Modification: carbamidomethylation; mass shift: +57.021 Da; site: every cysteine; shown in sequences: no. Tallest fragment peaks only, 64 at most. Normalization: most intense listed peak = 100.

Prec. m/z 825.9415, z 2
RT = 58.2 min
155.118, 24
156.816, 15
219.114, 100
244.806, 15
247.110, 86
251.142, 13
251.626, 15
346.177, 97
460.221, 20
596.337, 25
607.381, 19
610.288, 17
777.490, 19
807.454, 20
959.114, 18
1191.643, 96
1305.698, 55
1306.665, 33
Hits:
  M(ox)VVNPTDTVASFILK (0.90)
Formula: C74H123N17O23S
Theoretical neutral mass: 1649.8698 Da
Error: -0.8 ppm
Matched intensity: 75%
Protein's organism: Caenorhabditis elegans
Matched peaks:
219.114,a2
247.110,b2
346.177,b3
460.221,b4
596.337,y11(2+)
607.381,y5
777.490,y7
1191.643,y11
1305.698,y12

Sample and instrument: Sample species: Caenorhabditis elegans. Recorded for this sample: material: embryos; treatment: heat stress (26 °C); extract: GFP-Trap immunoprecipitation. The peptides result from digestion with trypsin. Instrument: Orbitrap Exploris 480, HCD.